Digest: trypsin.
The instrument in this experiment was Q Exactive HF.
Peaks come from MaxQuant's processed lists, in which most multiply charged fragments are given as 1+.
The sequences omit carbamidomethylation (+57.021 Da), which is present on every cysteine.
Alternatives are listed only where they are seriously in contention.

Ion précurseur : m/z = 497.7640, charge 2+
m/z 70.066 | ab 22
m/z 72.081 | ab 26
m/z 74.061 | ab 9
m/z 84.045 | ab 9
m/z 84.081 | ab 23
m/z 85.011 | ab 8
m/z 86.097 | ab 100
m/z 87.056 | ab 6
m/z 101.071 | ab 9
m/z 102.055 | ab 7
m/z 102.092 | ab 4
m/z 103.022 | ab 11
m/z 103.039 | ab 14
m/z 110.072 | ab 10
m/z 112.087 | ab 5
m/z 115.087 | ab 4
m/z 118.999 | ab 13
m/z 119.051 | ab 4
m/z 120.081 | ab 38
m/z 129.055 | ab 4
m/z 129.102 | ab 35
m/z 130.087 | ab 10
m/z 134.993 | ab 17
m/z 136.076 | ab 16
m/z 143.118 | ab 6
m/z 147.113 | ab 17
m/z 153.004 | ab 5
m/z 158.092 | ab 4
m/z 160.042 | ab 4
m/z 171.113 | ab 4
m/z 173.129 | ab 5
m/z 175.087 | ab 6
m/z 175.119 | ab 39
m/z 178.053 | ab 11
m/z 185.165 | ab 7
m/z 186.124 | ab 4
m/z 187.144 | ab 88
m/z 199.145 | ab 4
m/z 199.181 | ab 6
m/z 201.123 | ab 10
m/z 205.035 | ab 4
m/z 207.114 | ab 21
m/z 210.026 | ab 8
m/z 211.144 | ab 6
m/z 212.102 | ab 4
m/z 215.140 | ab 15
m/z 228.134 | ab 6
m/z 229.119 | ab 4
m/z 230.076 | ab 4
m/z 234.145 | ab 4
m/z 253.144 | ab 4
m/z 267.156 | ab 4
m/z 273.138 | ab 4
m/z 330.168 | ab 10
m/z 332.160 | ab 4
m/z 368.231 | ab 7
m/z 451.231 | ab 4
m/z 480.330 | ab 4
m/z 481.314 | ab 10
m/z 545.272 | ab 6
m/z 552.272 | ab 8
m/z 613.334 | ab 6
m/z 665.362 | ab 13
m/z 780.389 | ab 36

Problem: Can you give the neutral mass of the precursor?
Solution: It is 993.513 Da, since (m/z − 1.00728) × 2 gives that value.

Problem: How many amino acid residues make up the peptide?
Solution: Peptide length = 8 residues.

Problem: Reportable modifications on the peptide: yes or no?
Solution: No, there is none to report.

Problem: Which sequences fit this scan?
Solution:
  TLDLTFER (confident)

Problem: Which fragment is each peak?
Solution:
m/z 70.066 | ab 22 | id ?
m/z 72.081 | ab 26 | id ?
m/z 74.061 | ab 9 | id a1
m/z 84.045 | ab 9 | id immonium E-H2O
m/z 84.081 | ab 23 | id ?
m/z 85.011 | ab 8 | id ?
m/z 86.097 | ab 100 | id immonium L/I
m/z 87.056 | ab 6 | id ?
m/z 101.071 | ab 9 | id ?
m/z 102.055 | ab 7 | id immonium E
m/z 102.092 | ab 4 | id ?
m/z 103.022 | ab 11 | id ?
m/z 103.039 | ab 14 | id ?
m/z 110.072 | ab 10 | id ?
m/z 112.087 | ab 5 | id immonium R-NH3
m/z 115.087 | ab 4 | id ?
m/z 118.999 | ab 13 | id ?
m/z 119.051 | ab 4 | id ?
m/z 120.081 | ab 38 | id immonium F
m/z 129.055 | ab 4 | id ?
m/z 129.102 | ab 35 | id ?
m/z 130.087 | ab 10 | id ?
m/z 134.993 | ab 17 | id ?
m/z 136.076 | ab 16 | id ?
m/z 143.118 | ab 6 | id ?
m/z 147.113 | ab 17 | id ?
m/z 153.004 | ab 5 | id ?
m/z 158.092 | ab 4 | id y1-NH3
m/z 160.042 | ab 4 | id ?
m/z 171.113 | ab 4 | id ?
m/z 173.129 | ab 5 | id ?
m/z 175.087 | ab 6 | id ?
m/z 175.119 | ab 39 | id y1
m/z 178.053 | ab 11 | id ?
m/z 185.165 | ab 7 | id ?
m/z 186.124 | ab 4 | id ?
m/z 187.144 | ab 88 | id a2
m/z 199.145 | ab 4 | id ?
m/z 199.181 | ab 6 | id ?
m/z 201.123 | ab 10 | id int LD-CO
m/z 205.035 | ab 4 | id ?
m/z 207.114 | ab 21 | id ?
m/z 210.026 | ab 8 | id ?
m/z 211.144 | ab 6 | id ?
m/z 212.102 | ab 4 | id ?
m/z 215.140 | ab 15 | id b2
m/z 228.134 | ab 6 | id ?
m/z 229.119 | ab 4 | id int LD
m/z 230.076 | ab 4 | id ?
m/z 234.145 | ab 4 | id ?
m/z 253.144 | ab 4 | id ?
m/z 267.156 | ab 4 | id ?
m/z 273.138 | ab 4 | id ?
m/z 330.168 | ab 10 | id b3
m/z 332.160 | ab 4 | id ?
m/z 368.231 | ab 7 | id ?
m/z 451.231 | ab 4 | id y3
m/z 480.330 | ab 4 | id ?
m/z 481.314 | ab 10 | id ?
m/z 545.272 | ab 6 | id ?
m/z 552.272 | ab 8 | id y4
m/z 613.334 | ab 6 | id ?
m/z 665.362 | ab 13 | id y5
m/z 780.389 | ab 36 | id y6